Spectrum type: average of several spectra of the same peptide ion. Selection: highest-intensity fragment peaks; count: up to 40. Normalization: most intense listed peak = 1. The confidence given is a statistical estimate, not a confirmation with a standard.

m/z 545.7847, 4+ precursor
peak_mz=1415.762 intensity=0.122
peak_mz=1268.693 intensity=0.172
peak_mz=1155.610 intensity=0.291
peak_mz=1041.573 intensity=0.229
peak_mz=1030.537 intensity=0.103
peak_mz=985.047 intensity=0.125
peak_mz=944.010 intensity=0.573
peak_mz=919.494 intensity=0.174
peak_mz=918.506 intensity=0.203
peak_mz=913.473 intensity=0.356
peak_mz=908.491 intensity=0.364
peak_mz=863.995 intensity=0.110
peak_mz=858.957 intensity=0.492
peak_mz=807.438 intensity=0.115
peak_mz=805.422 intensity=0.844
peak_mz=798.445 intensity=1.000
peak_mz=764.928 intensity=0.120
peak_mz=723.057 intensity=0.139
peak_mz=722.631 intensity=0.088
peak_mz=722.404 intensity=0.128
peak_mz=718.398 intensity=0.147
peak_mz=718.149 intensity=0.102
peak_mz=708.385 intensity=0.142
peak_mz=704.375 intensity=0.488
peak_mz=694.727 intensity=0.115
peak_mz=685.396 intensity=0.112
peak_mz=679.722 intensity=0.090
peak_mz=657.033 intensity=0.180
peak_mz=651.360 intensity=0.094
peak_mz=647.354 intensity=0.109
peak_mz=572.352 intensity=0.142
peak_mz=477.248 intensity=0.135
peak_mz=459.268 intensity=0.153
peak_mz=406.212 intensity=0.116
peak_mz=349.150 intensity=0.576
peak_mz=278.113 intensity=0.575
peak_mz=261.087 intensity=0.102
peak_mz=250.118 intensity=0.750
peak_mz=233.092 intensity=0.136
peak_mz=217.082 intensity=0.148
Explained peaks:
250.118	a2
261.087	b2-NH3
278.113	b2
349.150	b3
459.268	y5
572.352	y6
708.385	y13++
764.928	y14++
798.445	y8
913.473	y9
1041.573	y10
1155.610	y11
1268.693	y12
1415.762	y13
Call: NYAVGM[Oxidation]LFLNKDPELAAAAR
Match confidence: near certain
Other candidates: nothing close
Mods: oxidation on M6
Elemental formula: C97H154N26O29S
Backbone bonds with an ion: 11 of 19
From protein: Glutamate synthase [NADPH] large chain (gltB, P09831)
Protein positions: 80-99
Organism: Escherichia coli

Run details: The sample was taken from Escherichia coli. The experiment used HCD for fragmentation.